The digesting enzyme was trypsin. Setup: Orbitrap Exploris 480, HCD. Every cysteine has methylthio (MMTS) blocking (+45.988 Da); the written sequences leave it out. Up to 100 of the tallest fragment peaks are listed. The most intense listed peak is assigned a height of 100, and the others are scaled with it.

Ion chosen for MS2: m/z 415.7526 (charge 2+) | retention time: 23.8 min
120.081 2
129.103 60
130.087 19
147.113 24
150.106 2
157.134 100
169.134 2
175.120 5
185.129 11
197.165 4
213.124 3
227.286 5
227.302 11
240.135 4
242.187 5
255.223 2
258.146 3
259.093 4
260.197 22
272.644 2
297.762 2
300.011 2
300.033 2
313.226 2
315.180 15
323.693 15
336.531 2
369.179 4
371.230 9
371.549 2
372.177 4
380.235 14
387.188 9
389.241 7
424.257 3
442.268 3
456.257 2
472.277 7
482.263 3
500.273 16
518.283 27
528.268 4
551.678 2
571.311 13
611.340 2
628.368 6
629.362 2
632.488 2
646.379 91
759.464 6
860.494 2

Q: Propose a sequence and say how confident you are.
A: AIKEEIK
Posterior probability: 98%

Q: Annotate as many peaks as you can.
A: 129.103 (y1-H2O), 130.087 (y1-NH3), 147.113 (y1), 157.134 (a2), 185.129 (b2), 213.124 (b4-NH3(2+)), 240.135 (KE-H2O internal), 242.187 (y2-H2O), 258.146 (KE internal), 259.093 (EE internal), 260.197 (y2), 313.226 (b3), 315.180 (y5-NH3(2+)), 323.693 (y5(2+)), 369.179 (KEE-H2O internal), 371.230 (y3-H2O), 372.177 (EEI internal), 380.235 (y6(2+)), 387.188 (KEE internal), 389.241 (y3), 424.257 (b4-H2O), 442.268 (b4), 500.273 (y4-H2O), 518.283 (y4), 571.311 (b5), 628.368 (y5-H2O), 646.379 (y5), 759.464 (y6)

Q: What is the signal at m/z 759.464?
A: What appears at m/z 759.464 is y6, namely the last 6 residues (IKEEIK), charge 1+.

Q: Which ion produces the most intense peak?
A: m/z 157.134 is identified as a2, representing the first 2 residues (AI), charge 1+, minus CO.